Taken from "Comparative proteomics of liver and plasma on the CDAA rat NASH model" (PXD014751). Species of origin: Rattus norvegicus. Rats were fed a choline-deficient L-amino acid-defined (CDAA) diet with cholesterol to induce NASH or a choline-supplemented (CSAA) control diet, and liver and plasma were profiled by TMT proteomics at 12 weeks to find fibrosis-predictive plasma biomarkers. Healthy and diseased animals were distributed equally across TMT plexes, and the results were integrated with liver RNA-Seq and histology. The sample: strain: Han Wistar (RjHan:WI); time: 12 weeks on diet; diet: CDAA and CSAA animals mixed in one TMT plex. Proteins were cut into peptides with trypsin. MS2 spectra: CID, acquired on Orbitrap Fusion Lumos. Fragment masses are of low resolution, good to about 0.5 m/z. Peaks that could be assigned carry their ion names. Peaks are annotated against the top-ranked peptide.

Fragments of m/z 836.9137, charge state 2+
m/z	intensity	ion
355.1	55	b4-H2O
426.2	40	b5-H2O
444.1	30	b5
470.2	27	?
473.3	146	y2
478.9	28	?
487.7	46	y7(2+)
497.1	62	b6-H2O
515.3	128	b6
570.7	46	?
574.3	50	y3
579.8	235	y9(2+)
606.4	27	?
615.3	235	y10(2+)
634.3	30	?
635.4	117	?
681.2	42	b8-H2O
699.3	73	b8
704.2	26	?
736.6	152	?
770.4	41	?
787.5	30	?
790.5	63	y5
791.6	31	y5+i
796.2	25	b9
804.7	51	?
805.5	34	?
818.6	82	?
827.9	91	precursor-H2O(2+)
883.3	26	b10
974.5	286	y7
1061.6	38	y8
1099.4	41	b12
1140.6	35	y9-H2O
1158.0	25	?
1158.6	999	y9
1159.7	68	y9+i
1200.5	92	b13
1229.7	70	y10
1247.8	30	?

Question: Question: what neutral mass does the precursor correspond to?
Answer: With 1.00728 as the proton mass, (m/z − 1.00728) × 2 = 1671.813 Da.

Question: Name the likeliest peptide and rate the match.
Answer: AEDGAAPSPSSETPK(+229.16)
How sure: 99%

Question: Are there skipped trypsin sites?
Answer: No.

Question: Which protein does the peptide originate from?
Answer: Myristoylated alanine-rich C-kinase substrate (Marcks, P30009), residues 131 to 145.

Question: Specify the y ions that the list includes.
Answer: y2, y3, y5, y7, y8, y9 and y10.

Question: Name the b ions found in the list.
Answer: b5, b6, b8, b9, b10, b12 and b13.